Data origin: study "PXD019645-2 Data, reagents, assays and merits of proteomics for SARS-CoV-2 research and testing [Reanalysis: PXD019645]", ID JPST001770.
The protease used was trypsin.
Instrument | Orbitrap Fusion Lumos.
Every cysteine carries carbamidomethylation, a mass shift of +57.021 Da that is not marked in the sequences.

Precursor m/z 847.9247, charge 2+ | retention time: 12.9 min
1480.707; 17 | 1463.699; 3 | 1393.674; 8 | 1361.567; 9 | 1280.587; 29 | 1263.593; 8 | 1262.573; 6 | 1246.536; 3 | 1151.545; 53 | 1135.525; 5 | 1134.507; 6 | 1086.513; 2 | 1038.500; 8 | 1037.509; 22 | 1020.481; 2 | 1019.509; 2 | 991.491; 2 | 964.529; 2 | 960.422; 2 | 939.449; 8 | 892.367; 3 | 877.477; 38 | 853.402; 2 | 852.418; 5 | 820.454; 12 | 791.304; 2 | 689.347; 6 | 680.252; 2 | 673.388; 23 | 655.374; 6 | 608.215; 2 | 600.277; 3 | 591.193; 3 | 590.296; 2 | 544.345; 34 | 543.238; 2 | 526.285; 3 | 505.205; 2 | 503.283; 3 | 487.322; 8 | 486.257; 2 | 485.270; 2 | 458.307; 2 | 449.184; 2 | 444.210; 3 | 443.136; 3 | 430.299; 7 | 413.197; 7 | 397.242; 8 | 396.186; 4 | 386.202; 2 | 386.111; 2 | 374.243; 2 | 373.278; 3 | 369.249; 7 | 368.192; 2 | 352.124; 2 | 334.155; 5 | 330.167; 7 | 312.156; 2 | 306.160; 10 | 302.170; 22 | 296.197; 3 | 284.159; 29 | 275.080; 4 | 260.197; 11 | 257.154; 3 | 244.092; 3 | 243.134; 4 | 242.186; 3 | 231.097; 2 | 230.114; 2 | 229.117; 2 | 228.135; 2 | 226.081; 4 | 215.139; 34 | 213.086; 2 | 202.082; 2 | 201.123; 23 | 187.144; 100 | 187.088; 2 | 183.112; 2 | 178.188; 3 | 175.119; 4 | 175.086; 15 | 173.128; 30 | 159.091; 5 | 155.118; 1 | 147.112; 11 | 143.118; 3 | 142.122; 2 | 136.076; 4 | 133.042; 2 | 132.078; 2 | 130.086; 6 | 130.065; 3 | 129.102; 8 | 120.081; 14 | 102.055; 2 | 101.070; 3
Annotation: E immonium = 102.055 | F immonium = 120.081 | y1-H2O = 129.102 | y1-NH3 = 130.086 | C(cam) immonium = 133.042 | y1 = 147.112 | int IS-CO = 173.128 | int IS-H2O = 183.112 | a2 = 187.144 | int IS = 201.123 | b2 = 215.139 | int EN-H2O = 226.081 | int GGL = 228.135 | y2-H2O = 242.186 | int LE = 243.134 | int EN = 244.092 | y2 = 260.197 | int NC = 275.080 | b3-H2O = 284.159 | b3 = 302.170 | int SLE-H2O = 312.156 | int SLE = 330.167 | y3 = 373.278 | b4-H2O = 397.242 | y4 = 430.299 | int SLEN = 444.210 | y5 = 487.322 | b5-H2O = 526.285 | y6 = 544.345 | y7-H2O = 655.374 | y7 = 673.388 | y8 = 820.454 | y9 = 877.477 | y10-NH3 = 1020.481 | y10 = 1037.509 | y11 = 1151.545 | y12-H2O = 1262.573 | y12 = 1280.587 | y13 = 1393.674 | y14 = 1480.707
Matches:
1. TISLENCGFEGGGLLK (prob. 0.99)
PTMs: only the fixed ones
Elemental formula: C73H119N19O25S
Share of listed intensity explained: 74%
Observed mass: 1693.835 Da
Residues the ladder does not order: T1-I2
Looks chimeric with: FWDCFSYGEENLK [z=2] - b2 = 334.155 | b3 = 449.184 | y4 = 503.283 | y6 = 689.347 | y9 = 1086.513 | y10 = 1246.536 | y11 = 1361.567